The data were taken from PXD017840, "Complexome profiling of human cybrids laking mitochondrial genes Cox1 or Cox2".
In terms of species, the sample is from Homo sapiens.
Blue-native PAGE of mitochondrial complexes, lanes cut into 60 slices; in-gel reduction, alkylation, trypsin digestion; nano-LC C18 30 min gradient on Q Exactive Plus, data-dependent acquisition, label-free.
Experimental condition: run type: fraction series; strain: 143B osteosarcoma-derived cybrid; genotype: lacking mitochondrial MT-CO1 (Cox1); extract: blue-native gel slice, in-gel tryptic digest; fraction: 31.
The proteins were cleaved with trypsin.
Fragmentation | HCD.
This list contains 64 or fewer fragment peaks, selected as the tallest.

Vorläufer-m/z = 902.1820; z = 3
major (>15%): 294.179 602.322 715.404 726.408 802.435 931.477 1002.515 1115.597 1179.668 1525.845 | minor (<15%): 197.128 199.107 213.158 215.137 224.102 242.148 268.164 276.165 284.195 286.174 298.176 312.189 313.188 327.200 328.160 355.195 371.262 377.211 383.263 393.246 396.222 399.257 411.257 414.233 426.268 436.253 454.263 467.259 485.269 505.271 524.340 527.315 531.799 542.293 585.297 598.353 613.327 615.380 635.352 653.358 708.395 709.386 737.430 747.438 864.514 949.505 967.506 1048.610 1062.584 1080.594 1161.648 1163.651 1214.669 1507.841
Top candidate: LTALQAQPGSIVPTLVLAESLPGATTR
Probability: 0.99
Runners-up: nothing close
PTMs: none
Error: +2.6 ppm
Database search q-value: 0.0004
From protein: 4-hydroxyphenylpyruvate dioxygenase-like protein (HPDL, Q96IR7)
Residues: 214-240
Species: Homo sapiens
Precursor neutral mass: 2703.524 Da
Order not shown by the fragments: L1-T2, P8-S10, P13-L15, G23-A24, T26-R27
Peak identities:
197.128  b_2-H2O
199.107  internal PT
213.158  internal IV
215.137  b_2
242.148  internal LQ
268.164  b_3-H2O
276.165  y_2
284.195  internal VLA
286.174  b_3
294.179  internal PTL-H2O
298.176  internal VPT
312.189  internal PTL
328.160  internal QAQ
355.195  internal PGSI
371.262  a_4
377.211  y_3
399.257  b_4
411.257  internal IVPT
414.233  internal TALQ
454.263  internal PGSIV
505.271  y_5
524.340  internal PTLVL
527.315  b_5
585.297  y_6-NH3
598.353  b_6
602.322  y_6
708.395  b_7-H2O
709.386  b_7-NH3
715.404  y_7
726.408  b_7
802.435  y_8
931.477  y_9
949.505  b_10-H2O
967.506  b_10
1002.515  y_10
1062.584  b_11-H2O
1080.594  b_11
1115.597  y_11
1161.648  b_12-H2O
1179.668  b_12
1214.669  y_12
1507.841  y_15-H2O
1525.845  y_15